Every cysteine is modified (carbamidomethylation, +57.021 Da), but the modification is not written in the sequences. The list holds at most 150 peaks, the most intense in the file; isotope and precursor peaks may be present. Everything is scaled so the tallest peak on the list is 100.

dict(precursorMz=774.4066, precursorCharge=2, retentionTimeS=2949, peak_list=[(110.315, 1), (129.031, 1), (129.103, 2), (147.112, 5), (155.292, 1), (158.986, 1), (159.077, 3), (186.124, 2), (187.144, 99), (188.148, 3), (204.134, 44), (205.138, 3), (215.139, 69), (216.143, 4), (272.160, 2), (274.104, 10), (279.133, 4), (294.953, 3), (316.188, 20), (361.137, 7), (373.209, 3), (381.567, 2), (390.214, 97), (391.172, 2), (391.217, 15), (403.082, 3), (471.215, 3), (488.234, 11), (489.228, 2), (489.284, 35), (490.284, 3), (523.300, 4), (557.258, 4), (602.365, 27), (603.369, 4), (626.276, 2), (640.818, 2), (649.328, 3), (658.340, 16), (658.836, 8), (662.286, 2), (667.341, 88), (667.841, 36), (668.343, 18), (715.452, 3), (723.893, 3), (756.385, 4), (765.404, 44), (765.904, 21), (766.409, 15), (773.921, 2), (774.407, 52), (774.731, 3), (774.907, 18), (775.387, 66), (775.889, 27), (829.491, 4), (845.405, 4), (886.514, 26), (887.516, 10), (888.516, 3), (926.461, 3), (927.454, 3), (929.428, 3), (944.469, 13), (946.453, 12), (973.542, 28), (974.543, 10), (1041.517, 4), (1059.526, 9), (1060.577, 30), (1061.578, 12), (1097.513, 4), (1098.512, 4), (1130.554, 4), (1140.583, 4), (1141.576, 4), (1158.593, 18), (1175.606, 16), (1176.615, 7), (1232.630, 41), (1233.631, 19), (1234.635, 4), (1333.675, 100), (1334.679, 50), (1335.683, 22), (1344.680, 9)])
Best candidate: TITGDSSGNILVWGK
Confidence: 99%
Competing matches: none found
Mods: none | Calculated mass: 1546.7991 Da | Precursor mass error: -0.3 ppm | Share of listed intensity explained: 87% | Measured neutral mass: 1546.799 Da | Residues whose order the peaks leave open: none
Peak annotations:
- y1-H2O, 129.103
- y1, 147.112
- TG internal, 159.077
- y2-H2O, 186.124
- a2, 187.144
- a2 isotope, 188.148
- y2, 204.134
- y2 isotope, 205.138
- b2, 215.139
- b2 isotope, 216.143
- ITG internal, 272.160
- TGD internal, 274.104
- b3, 316.188
- TGDS internal, 361.137
- b4, 373.209
- y3, 390.214
- y3 isotope, 391.217
- b5, 488.234
- y4, 489.284
- y4 isotope, 490.284
- b6-H2O, 557.258
- y5, 602.365
- y5 isotope, 603.369
- y13-H2O²⁺, 658.340
- y13-H2O²⁺ isotope, 658.836
- y13²⁺, 667.341
- y13²⁺ isotope, 667.841
- y13²⁺ 2nd isotope, 668.343
- y6, 715.452
- y14²⁺, 723.893
- p-H2O²⁺, 765.404
- p-H2O²⁺ isotope, 765.904
- p-H2O²⁺ 2nd isotope, 766.409
- p²⁺, 774.407
- p²⁺ isotope, 774.907
- y7, 829.491
- y8, 886.514
- y8 isotope, 887.516
- y8 2nd isotope, 888.516
- b10-NH3, 929.428
- b10, 946.453
- y9, 973.542
- y9 isotope, 974.543
- b11-H2O, 1041.517
- b11, 1059.526
- y10, 1060.577
- y10 isotope, 1061.578
- b12-H2O, 1140.583
- b12, 1158.593
- y11, 1175.606
- y11 isotope, 1176.615
- y12, 1232.630
- y12 isotope, 1233.631
- y12 2nd isotope, 1234.635
- y13, 1333.675
- y13 isotope, 1334.679
- y13 2nd isotope, 1335.683
- b13, 1344.680

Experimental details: The specimen is from Homo sapiens. Spectra were acquired by HCD fragmentation.